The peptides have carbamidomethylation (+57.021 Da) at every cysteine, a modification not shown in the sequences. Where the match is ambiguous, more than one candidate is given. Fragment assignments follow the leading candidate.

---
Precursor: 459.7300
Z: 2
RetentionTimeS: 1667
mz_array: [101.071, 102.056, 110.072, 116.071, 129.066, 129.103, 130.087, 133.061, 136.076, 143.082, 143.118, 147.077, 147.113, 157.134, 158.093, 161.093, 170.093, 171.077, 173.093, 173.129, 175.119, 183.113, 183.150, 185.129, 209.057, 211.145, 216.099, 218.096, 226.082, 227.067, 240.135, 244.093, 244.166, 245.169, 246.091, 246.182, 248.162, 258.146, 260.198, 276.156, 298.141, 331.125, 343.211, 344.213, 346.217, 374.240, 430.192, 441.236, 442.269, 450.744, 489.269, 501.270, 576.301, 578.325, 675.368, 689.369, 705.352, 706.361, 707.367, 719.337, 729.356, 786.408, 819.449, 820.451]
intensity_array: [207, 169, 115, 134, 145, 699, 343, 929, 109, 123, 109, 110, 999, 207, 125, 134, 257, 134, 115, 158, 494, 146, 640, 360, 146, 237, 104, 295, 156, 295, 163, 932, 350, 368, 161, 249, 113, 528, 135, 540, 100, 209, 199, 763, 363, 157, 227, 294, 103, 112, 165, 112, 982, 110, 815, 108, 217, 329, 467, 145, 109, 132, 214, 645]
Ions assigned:
101.071	immonium Q
129.103	y1-H2O
130.087	y1-NH3
147.113	y1
216.099	a2
226.082	b2-H2O
227.067	b2-NH3
244.093	b2
246.182	y2
331.125	int(SDQ)
374.240	y3
430.192	b4
489.269	y4
576.301	y5
675.368	y6
786.408	y7-NH3
Possible sequences:
1. DQVSDQVK (confidence 0.99)
Theoretical neutral mass: 917.4454 Da | Precursor mass error: +0.0 ppm | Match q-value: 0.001 | Measured neutral mass: 917.445 Da

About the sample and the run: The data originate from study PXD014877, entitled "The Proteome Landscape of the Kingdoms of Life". Conditions of this sample: organism: Gallus gallus; fraction: high-pH fraction 7. Digestion enzyme: trypsin. Instrument: Q Exactive; fragmentation: HCD.